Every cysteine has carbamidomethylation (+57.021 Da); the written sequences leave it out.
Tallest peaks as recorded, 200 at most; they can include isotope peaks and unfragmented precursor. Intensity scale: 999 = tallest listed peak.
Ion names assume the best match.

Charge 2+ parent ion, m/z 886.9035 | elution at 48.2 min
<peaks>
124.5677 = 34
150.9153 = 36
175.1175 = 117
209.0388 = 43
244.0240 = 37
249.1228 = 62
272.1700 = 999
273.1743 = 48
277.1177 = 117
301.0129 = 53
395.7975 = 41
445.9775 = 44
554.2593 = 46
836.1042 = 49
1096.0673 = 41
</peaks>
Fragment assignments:
y(1) 175.1175
y(2) 272.1700
b(2) 277.1177
y(10)-H2O(2+) 554.2593
a(2) 249.1228
y(2) iso1 273.1743
Matches: {"FEIEEADNHSTLDPR": "about even"}
Neutral mass: 1771.792 Da

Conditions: The sample was prepared from Nitrospira moscoviensis. The peptides come from proteins digested with trypsin. MS/MS acquired on Q Exactive.